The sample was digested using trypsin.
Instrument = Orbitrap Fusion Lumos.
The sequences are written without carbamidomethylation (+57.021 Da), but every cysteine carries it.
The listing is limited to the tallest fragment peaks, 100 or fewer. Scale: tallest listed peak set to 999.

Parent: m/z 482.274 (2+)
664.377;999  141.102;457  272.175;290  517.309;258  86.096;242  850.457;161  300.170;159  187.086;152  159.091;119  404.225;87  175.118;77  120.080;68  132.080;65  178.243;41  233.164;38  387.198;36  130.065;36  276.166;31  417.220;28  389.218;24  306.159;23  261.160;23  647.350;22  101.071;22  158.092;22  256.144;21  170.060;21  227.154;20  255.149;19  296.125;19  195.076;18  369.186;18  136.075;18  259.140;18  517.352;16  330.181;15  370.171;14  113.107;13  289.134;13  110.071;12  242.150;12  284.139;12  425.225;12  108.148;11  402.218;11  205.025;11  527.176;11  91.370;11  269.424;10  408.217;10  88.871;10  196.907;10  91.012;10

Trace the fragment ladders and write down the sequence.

Since the precursor at m/z 482.274 has charge 2+, its neutral mass is 962.533 Da.

For the y series, read from the C-terminus and start from water plus a proton (19.018):
y1 175.118: +156.100 = R
y2 276.166: +101.048 = T
y3 404.225: +128.059 = Q
y4 517.309: +113.084 = L/I
y5 664.377: +147.068 = F
y6 850.457: +186.080 = W
Last y -> MH+ (whole peptide): 113.08 = L/I

matched_peptide = LWFLQTR; calculated_mass = 962.534 Da. Telling L from I takes more than these masses.

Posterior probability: 0.99
Labelled peaks:
  175.12 y1
  276.17 y2
  404.23 y3
  517.31 y4
  664.38 y5
  850.46 y6
  300.17 b2
  158.09 y1-17
  259.14 y2-17
  387.20 y3-17
  647.35 y5-17
  417.22 y6-17^2+
  272.18 a2
  233.16 internal-FL-28
  242.15 internal-LQ
  261.16 internal-FL
  389.22 internal-FLQ
  86.10 imm. L/I
  101.07 imm. Q
  120.08 imm. F
  159.09 imm. W